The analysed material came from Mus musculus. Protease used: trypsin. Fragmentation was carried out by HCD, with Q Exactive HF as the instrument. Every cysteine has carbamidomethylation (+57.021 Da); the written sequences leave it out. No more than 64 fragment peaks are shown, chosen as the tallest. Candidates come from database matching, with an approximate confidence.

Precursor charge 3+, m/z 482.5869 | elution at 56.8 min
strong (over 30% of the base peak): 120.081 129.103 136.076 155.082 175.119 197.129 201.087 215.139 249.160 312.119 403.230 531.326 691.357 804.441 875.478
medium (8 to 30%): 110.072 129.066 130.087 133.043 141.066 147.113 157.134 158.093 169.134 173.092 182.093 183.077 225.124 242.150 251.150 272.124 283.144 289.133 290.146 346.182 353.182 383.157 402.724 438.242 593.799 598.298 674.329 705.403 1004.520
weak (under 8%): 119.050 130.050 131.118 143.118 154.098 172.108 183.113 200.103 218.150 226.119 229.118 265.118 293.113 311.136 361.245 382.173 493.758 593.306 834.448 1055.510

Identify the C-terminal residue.
R, that is, arginine.

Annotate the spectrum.
y5 691.36
y1 175.12
a2 215.14
y4 531.33
int. AE 201.09
y3 403.23
y7 875.48
y6 804.44
b2-18 225.12
b3-18 353.18
int. AE-28 173.09
y2 290.15
int. AEA 272.12
int. AE-18 183.08
y8 1004.52
int. CK 289.13
y7^2 438.24
immonium C(cam) 133.04
y5^2 346.18
int. LQ 242.15
y10-17^2 593.80
y5-17 674.33
y6^2 402.72
y1-17 158.09
y8-18^2 493.76
int. LD 229.12
int. QA 200.10
y10-18^2 593.31
int. QA-28 172.11

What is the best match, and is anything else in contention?
1) ELQAEALCKLDR, secure